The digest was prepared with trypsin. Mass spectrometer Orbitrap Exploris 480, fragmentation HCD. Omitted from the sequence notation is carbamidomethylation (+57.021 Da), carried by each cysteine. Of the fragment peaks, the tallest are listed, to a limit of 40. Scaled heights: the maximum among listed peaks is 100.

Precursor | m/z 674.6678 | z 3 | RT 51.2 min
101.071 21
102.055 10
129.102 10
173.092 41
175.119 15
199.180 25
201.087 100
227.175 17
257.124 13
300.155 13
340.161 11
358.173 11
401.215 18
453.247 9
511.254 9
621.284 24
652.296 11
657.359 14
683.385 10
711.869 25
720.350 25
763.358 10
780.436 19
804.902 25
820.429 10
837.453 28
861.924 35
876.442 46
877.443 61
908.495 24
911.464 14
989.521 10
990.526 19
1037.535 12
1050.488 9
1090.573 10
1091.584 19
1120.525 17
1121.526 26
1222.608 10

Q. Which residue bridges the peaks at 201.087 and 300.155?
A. The two peaks differ by 99.068; this matches valine (V), residue mass 99.068.

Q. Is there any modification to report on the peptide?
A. No.

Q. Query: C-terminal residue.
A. Arginine, i.e. R.

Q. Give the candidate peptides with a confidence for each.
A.
* AEVNGESLNAEAGPPGKPER (99%)

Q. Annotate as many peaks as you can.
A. 201.087 b2, 173.092 a2, 861.924 y17^2, 837.453 y8, 804.902 y16^2, 711.869 y14^2, 908.495 y9, 780.436 y7, 401.215 y3, 175.119 y1, 911.464 y18^2, 300.155 b3, 1037.535 y10, 1090.573 y11-H2O, 683.385 y6, 102.055 immonium E, 820.429 y8-NH3, 1222.608 y12
Further peaks fit a co-eluting peptide: AGQTLGVVGESGSGK [z=2] - 257.124 b3, 358.173 b4, 621.284 y7, 720.350 y8, 876.442 y10, 989.521 y11